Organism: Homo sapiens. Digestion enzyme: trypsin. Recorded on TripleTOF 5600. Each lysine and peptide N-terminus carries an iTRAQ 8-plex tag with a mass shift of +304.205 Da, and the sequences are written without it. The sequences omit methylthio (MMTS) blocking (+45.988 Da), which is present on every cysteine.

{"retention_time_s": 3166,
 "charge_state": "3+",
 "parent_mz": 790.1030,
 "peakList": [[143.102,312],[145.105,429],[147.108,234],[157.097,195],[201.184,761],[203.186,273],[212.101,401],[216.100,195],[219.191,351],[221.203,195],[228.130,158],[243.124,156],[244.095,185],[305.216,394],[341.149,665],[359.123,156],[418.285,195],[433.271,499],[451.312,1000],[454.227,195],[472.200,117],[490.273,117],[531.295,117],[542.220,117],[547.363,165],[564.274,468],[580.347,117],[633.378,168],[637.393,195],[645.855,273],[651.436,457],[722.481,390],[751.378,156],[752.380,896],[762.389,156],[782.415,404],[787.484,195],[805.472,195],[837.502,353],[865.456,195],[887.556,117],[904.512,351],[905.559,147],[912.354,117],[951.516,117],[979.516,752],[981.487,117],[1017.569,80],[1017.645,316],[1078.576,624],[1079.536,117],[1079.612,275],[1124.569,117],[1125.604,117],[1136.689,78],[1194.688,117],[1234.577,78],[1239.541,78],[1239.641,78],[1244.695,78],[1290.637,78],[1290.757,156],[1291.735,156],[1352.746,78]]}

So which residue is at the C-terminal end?
Lysine, i.e. K.

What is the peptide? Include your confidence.
QGFDLNVPGGEIDASLK (very strong, 99%)

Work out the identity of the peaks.
451.312 y(1)+
752.380 b(4)+
979.516 b(6)+
1078.576 b(7)+
433.271 b(1)+
651.436 y(3)+
212.101 int(PGG)
722.481 y(4)+
837.502 y(5)+
1079.612 y(7)+
645.855 y(10)++
454.227 int(PGGEI)
865.456 b(5)+
547.363 y(2)-NH3+
951.516 a(6)+

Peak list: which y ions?
y1, y3, y4, y5, y7 and y10.

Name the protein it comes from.
Neuroblast differentiation-associated protein AHNAK (AHNAK, Q09666), residues 5040 to 5056.

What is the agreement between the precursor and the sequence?
The calculated m/z is 790.1038, so the error is -1.0 ppm.

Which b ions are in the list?
b1, b4, b5, b6 and b7.